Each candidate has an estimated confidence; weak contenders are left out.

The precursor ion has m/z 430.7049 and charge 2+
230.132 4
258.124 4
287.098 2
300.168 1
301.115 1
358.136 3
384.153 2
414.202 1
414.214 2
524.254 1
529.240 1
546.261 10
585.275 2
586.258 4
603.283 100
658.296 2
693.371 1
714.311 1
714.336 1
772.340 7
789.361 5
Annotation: 546.261 y5+ | 603.283 y6+ +G | 789.361 y7+ +W | 258.124 b2+ +AW | 300.168 y3-NH3+ | 414.214 y4-NH3+ | 529.240 y5-NH3+ | 585.275 y6-H2O+ | 586.258 y6-NH3+ | 772.340 y7-NH3+ | 230.132 a2+ | 287.098 GDN internal | 301.115 DNA internal | 358.136 GDNA internal
Best candidate: AWGDNAAR
Reliability: 90%
Modifications: none
Calculated monoisotopic mass: 859.3937 Da
Intensity explained: 93%
Backbone bonds with an ion: 3 of 7
Protein: TonB-dependent receptor (CCNA_02910, A0A0H3CBS1)
Protein positions: 233-240
Protein's organism: Caulobacter vibrioides
Observed mass: 859.395 Da
Residues whose order the peaks leave open: D4-R8

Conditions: The sample under study is from Caulobacter vibrioides NA1000. Caulobacter vibrioides strains with mutated or truncated PcoB (outer membrane copper transporter) and PcoA were compared by proteomics of periplasmic/outer membrane fractions. The study asks how the PcoB N-terminal domain affects PcoA and PcoB abundance and stability. The protein sample was treated with trypsin for digestion. The spectra were recorded on timsTOF Pro.